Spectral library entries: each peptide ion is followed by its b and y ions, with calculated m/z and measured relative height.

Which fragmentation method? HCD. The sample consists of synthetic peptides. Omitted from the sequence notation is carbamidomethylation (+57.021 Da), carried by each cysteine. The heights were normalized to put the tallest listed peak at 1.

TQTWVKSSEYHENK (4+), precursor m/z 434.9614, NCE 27
131.081/0.008 <y2^2>
147.113/0.323 <y1>
230.114/0.500 <b2>
261.156/0.426 <y2>
264.132/0.300 <y4^2>
331.161/0.100 <b3>
345.664/0.598 <y5^2>
374.512/0.079 <y9^3>
390.198/0.305 <y3>
407.535/0.102 <y10^3>
410.185/0.071 <y6^2>
453.701/0.175 <y7^2>
469.561/0.307 <y11^3>
497.217/0.845 <y8^2>
503.244/0.963 <y12^3>
527.257/0.466 <y4>
530.911/0.035 <b13^3>
545.930/0.039 <y13^3>
561.265/1.000 <y9^2>
605.791/0.024 <b10^2>
610.799/0.799 <y10^2>
616.309/0.029 <b5>
690.321/0.373 <y5>
703.839/0.250 <y11^2>
754.362/0.081 <y12^2>
818.392/0.062 <y13^2>
819.363/0.124 <y6>
906.395/0.141 <y7>
993.427/0.438 <y8>
1121.522/0.064 <y9>
1220.591/0.021 <y10>

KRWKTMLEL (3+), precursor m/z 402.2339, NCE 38
132.102/1.000 <y1>
285.203/0.105 <b2>
350.716/0.047 <b5^2>
416.237/0.140 <b6^2>
471.283/0.101 <b3>
472.779/0.048 <b7^2>
599.378/0.185 <b4>
700.425/0.105 <b5>
831.466/0.048 <b6>

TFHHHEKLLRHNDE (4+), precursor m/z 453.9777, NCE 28
148.060/0.131 <y1>
249.123/0.083 <b2>
263.087/0.054 <y2>
330.654/0.026 <b5^2>
377.130/0.021 <y3>
381.873/0.031 <b9^3>
386.182/0.077 <b3>
395.175/0.022 <b6^2>
430.890/0.128 <y10^3>
433.907/0.008 <b10^3>
448.733/0.023 <y7^2>
459.222/0.019 <b7^2>
476.576/0.195 <y11^3>
479.593/0.117 <b11^3>
512.780/0.051 <y8^2>
515.765/0.008 <b8^2>
517.608/0.089 <b12^3>
522.262/1.000 <y12^3>
555.950/0.395 <b13^3>
571.285/0.246 <y13^3>
572.307/0.051 <b9^2>
577.302/0.067 <y9^2>
645.831/0.130 <y10^2>
650.357/0.015 <b10^2>
660.300/0.010 <b5>
670.290/0.011 <y5>
714.361/0.106 <y11^2>
718.887/0.013 <b11^2>
782.890/0.007 <y12^2>
783.374/0.030 <y6>
896.458/0.022 <y7>
1024.553/0.006 <y8>
1153.596/0.006 <y9>

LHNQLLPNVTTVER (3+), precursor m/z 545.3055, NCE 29
175.119/0.185 <y1>
251.150/0.125 <b2>
303.672/0.078 <b5^2>
403.230/0.118 <y3>
458.248/1.000 <y8^2>
493.252/0.292 <b4>
504.278/0.325 <y4>
515.296/0.149 <b9^2>
571.332/0.132 <y10^2>
605.325/0.687 <y5>
606.336/0.724 <b5>
704.394/0.319 <y6>
719.420/0.762 <b6>
818.437/0.172 <y7>
915.489/0.458 <y8>
930.516/0.116 <b8>

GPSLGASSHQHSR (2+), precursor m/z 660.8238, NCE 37
155.081/0.205 <b2>
242.114/0.424 <b3>
483.729/0.210 <y9^2>
527.268/0.226 <y4>
838.391/0.460 <y7>
909.429/0.238 <y8>
966.450/1.000 <y9>
1079.534/0.189 <y10>
1166.566/0.214 <y11>

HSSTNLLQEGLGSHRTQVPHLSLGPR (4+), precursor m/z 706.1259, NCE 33
165.100/0.027 <y3^2>
175.119/0.282 <y1>
225.098/0.397 <b2>
320.656/0.097 <b6^2>
329.193/0.089 <y3>
377.198/0.174 <b7^2>
390.230/0.142 <y7^2>
413.178/0.055 <b4>
438.756/0.221 <y8^2>
442.277/0.058 <y4>
527.221/0.710 <b5>
529.309/0.364 <y5>
604.671/0.096 <y17^3>
616.310/0.095 <b17^3>
640.305/0.994 <b6>
642.393/0.265 <y6>
649.333/0.116 <b18^3>
753.389/0.408 <b7>
779.452/0.106 <y7>
792.940/0.199 <y14^2>
809.408/0.076 <b15^2>
821.450/0.628 <y15^2>
859.932/0.062 <b16^2>
876.505/0.543 <y8>
877.992/0.192 <y16^2>
906.503/1.000 <y17^2>
923.961/0.059 <b17^2>
971.024/0.744 <y18^2>
973.496/0.135 <b18^2>
1035.054/0.722 <y19^2>
1067.512/0.087 <b10>
1091.596/0.167 <y20^2>
1180.596/0.060 <b11>

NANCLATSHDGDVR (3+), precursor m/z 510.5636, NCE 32
175.119/0.601 <y1>
186.087/0.239 <b2>
274.187/1.000 <y2>
349.664/0.075 <y6^2>
443.704/0.236 <y8^2>
446.236/0.199 <y4>
479.223/0.440 <y9^2>
535.765/0.101 <y10^2>
561.263/0.299 <y5>
615.780/0.089 <y11^2>
672.802/0.104 <y12^2>
698.322/0.065 <y6>
785.354/0.110 <y7>
886.401/0.483 <y8>
957.438/0.115 <y9>

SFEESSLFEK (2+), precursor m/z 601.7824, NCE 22
147.113/0.115 <y1>
235.108/1.000 <b2>
276.155/0.102 <y2>
355.690/0.011 <y6^2>
364.150/0.296 <b3>
423.224/0.152 <y3>
484.732/0.144 <y8^2>
493.193/0.133 <b4>
536.308/0.065 <y4>
558.266/0.148 <y9^2>
580.225/0.023 <b5>
623.340/0.161 <y5>
710.372/0.361 <y6>
839.415/0.429 <y7>
968.457/0.944 <y8>
1056.452/0.018 <b9>

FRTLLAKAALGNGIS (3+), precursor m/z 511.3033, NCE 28
106.050/0.470 <y1>
304.177/0.044 <b2>
405.224/0.017 <b3>
451.285/0.039 <b8^2>
486.803/0.061 <b9^2>
518.309/0.110 <b4>
543.345/0.120 <b10^2>
571.856/0.464 <b11^2>
628.877/0.106 <b12^2>
631.393/0.210 <b5>
657.388/1.000 <b13^2>
702.430/0.341 <b6>
713.930/0.112 <b14^2>
830.525/0.054 <b7>

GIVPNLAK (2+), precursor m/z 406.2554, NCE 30
147.113/0.028 <y1>
171.113/0.376 <b2>
218.150/0.036 <y2>
270.181/0.048 <b3>
271.668/0.125 <y5^2>
321.203/0.077 <y6^2>
331.234/0.072 <y3>
445.277/0.062 <y4>
542.330/1.000 <y5>
641.398/0.407 <y6>

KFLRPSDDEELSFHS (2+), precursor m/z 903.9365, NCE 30
243.109/1.000 <y2>
276.171/0.047 <b2>
390.177/0.208 <y3>
477.209/0.204 <y4>
545.356/0.182 <b4>
590.293/0.102 <y5>
609.293/0.142 <b10^2>
665.836/0.121 <b11^2>
709.352/0.181 <b12^2>
782.886/0.094 <b13^2>
844.468/0.160 <b7>
848.378/0.130 <y7>
851.415/0.448 <b14^2>
959.495/0.186 <b8>
963.405/0.075 <y8>
1088.537/0.065 <b9>
1217.580/0.151 <b10>
1262.517/0.055 <y11>
1330.664/0.068 <b11>
1417.696/0.081 <b12>
1564.764/0.125 <b13>

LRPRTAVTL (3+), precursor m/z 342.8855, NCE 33
132.102/0.785 <y1>
233.150/0.119 <y2>
262.177/0.134 <b4^2>
270.192/0.151 <b2>
312.701/0.379 <b5^2>
348.219/1.000 <b6^2>
397.753/0.342 <b7^2>
448.277/0.120 <b8^2>
695.431/0.161 <b6>
794.500/0.050 <b7>

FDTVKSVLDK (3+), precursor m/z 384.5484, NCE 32
147.113/0.852 <y1>
262.140/0.962 <y2>
263.103/0.405 <b2>
345.213/0.214 <y6^2>
364.150/0.145 <b3>
375.224/0.780 <y3>
394.747/0.103 <y7^2>
445.271/0.215 <y8^2>
474.292/0.242 <y4>
502.785/0.286 <y9^2>
561.324/1.000 <y5>
678.346/0.051 <b6>
689.419/0.921 <y6>
788.488/0.196 <y7>